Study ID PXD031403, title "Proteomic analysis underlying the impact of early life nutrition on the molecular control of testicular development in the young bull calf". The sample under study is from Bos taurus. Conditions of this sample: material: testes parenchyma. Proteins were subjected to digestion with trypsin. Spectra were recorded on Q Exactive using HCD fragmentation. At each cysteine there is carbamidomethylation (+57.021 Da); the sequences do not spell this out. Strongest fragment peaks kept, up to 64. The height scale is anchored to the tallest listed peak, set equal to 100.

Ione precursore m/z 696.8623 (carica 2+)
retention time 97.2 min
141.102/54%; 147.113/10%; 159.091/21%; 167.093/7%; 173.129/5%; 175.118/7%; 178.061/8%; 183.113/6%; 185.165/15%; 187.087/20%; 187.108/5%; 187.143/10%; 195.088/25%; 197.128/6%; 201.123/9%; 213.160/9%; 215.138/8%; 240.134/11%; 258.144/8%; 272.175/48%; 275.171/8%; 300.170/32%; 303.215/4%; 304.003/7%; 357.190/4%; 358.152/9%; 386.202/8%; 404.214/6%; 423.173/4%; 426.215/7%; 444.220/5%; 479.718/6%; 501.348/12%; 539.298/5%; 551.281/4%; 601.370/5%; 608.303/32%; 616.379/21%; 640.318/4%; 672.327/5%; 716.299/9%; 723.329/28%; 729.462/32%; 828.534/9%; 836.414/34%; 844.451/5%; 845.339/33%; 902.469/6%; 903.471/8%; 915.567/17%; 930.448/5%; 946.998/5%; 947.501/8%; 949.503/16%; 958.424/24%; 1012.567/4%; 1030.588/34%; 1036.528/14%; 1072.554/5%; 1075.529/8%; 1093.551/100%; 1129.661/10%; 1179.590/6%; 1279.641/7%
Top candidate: LWGSLLDGFEQK
Estimated confidence: 99%
PTMs: none
Formula: C65H97N15O19
Calculated mass: 1391.7085 Da
Mass error: +1.1 ppm
Protein match: Elastin microfibril interfacer 3 (EMILIN3, F1N2E4)
Fragment annotation: y1 = 147.113, y2 = 275.171, y3 = 404.214, y4 = 551.281, y5 = 608.303, y6 = 723.329, y7 = 836.414, y8 = 949.503, y9 = 1036.528, y10 = 1093.551, y11 = 1279.641, y11++ = 640.318, b2 = 300.170, b3 = 357.190, b4 = 444.220, y2-NH3 = 258.144, y3-H2O = 386.202, b4-H2O = 426.215, b5-H2O = 539.298, a2 = 272.175, int(SL-CO) = 173.129, int(SL-H2O) = 183.113, int(SL) = 201.123, immonium W = 159.091
Further peaks fit a co-eluting peptide: GHYTEGAELVDSVLDVVRK/3 at m/z 696.36, with b2 = 195.088, y2 = 303.215, b3 = 358.152, y4 = 501.348, y5 = 616.379, b7 = 716.299, y6 = 729.462, y7 = 828.534, b8 = 845.339, y8 = 915.567, b9 = 958.424, y9 = 1030.588, y10 = 1129.661